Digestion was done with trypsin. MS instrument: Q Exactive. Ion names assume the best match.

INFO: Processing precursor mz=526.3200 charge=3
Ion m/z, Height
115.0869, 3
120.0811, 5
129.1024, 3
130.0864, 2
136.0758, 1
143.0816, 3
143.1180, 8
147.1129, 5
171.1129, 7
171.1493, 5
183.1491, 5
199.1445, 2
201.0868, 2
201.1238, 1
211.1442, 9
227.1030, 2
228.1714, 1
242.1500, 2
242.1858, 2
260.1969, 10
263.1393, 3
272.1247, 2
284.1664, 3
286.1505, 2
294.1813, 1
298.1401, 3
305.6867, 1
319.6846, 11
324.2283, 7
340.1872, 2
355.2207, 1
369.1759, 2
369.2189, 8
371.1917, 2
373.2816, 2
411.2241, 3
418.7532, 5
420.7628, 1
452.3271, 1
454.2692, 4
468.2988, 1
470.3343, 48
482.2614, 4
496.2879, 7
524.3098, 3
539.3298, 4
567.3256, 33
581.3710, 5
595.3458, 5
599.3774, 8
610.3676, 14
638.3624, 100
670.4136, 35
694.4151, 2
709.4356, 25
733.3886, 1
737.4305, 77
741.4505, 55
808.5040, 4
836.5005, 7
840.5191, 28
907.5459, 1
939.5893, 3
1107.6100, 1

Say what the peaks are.
| m/z | ion |
|---|---|
| 638.36 | b6 |
| 737.43 | b7 |
| 741.45 | y7 |
| 470.33 | y4 |
| 670.41 | y6 |
| 567.33 | b5 |
| 840.52 | y8 |
| 709.44 | a7 |
| 610.37 | a6 |
| 319.68 | b6(2+) |
| 260.20 | y2 |
| 211.14 | int PL |
| 143.12 | int AV-CO |
| 369.22 | b7(2+) |
| 599.38 | y5 |
| 171.11 | int AV |
| 496.29 | b4 |
| 324.23 | int PLL |
| 836.50 | b8 |
| 581.37 | y5-H2O |
| 418.75 | b8(2+) |
| 147.11 | y1 |
| 183.15 | int PL-CO |
| 171.15 | int VV-CO |
| 454.27 | b9(2+) |
| 539.33 | a5 |
| 808.50 | a8 |
| 143.08 | int AA |
| 411.22 | int EPLA |
| 284.17 | b5(2+) |
| 298.14 | int AEP |
| 115.09 | int AA-CO |
| 129.10 | y1-H2O |
| 939.59 | y9 |
| 199.14 | int VV |
| 286.15 | b2 |
| 130.09 | y1-NH3 |
| 373.28 | y3 |
| 340.19 | int EPL |
| 227.10 | int EP |
| 201.09 | int AE |
| 242.15 | int AAV |
| 272.12 | int AAE |
| 369.18 | int AAEP |
| 371.19 | int VAAE |
| 242.19 | y2-H2O |
| 420.76 | y8(2+) |
| 1107.61 | b11 |

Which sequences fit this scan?
REPLAAVVAAEPLLK
Estimated confidence: 0.99

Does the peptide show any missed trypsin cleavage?
Total missed: 1 (after R1).